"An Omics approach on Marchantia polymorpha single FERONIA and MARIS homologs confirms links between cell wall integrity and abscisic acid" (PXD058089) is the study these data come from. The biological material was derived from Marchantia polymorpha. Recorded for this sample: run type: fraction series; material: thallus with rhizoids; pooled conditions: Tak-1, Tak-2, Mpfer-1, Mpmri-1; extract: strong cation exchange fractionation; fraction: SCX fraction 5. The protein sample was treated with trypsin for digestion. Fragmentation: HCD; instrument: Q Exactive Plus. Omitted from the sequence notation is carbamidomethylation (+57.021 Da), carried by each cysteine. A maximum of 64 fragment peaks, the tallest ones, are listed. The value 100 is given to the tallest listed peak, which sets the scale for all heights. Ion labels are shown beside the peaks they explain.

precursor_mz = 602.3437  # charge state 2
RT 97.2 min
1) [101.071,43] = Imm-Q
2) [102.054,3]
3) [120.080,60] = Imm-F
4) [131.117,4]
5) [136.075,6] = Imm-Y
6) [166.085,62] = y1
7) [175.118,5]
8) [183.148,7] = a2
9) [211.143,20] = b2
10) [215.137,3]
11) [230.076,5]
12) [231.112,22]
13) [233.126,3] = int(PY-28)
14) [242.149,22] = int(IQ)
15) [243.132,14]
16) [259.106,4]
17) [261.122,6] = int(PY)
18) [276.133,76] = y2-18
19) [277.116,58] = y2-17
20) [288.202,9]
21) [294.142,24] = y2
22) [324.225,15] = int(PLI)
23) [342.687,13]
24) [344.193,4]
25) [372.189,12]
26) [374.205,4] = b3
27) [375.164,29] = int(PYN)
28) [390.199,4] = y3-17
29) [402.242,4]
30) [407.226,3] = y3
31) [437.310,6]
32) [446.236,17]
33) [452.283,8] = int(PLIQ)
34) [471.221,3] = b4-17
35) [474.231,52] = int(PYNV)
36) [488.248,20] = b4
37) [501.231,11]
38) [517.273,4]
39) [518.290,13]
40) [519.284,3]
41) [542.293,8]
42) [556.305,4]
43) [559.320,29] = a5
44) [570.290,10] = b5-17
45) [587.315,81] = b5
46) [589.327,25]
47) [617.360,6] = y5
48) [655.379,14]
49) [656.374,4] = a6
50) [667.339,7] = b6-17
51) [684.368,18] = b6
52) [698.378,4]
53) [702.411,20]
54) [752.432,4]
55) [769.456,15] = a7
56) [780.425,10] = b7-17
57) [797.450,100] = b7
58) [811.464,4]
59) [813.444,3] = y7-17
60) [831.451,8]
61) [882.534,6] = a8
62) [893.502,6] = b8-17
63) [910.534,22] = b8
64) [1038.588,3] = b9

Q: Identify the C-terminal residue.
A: Phenylalanine (F)

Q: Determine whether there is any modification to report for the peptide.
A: None to report.

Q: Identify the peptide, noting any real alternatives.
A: LPYNVPLIQF, probability 0.99